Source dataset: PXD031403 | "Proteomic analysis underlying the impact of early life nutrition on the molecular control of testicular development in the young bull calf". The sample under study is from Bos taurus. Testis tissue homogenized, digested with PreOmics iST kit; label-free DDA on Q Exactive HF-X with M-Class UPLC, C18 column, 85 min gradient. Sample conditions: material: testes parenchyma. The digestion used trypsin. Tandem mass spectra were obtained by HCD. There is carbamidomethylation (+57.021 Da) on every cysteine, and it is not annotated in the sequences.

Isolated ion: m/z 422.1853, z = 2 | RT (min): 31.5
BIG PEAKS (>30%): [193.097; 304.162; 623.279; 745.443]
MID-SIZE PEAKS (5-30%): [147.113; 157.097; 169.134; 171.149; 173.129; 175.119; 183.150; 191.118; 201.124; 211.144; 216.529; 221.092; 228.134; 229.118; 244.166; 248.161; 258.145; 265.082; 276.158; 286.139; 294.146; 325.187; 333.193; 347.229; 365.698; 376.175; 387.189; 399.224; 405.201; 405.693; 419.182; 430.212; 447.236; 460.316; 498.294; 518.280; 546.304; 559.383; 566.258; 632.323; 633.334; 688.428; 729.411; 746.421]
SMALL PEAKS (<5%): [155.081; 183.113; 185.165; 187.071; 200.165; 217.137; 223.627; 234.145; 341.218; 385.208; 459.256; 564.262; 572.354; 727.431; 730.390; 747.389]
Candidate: GYGFDER
Confidence in the match: 99%
Modified residues: none
Chemical formula: C37H50N10O13
Precursor error: +0.2 ppm
Explained intensity: 21%
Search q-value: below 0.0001
Protein match: apyrase (ENTPD2, G3MZH7)
Position in protein: 412-418
Species: Bos taurus
Order taken from the database: G1-Y2, F4-D5
Fragment matches: y1 = 175.119, y2 = 304.162, y4 = 566.258, y5 = 623.279, b2 = 221.092, a2 = 193.097
Probable co-eluting peptide: NPSVNWK, 2+, precursor 422.72. Ions: y1 = 147.113, y2 = 333.193, y3 = 447.236, y4 = 546.304, y5 = 633.334, y6 = 730.390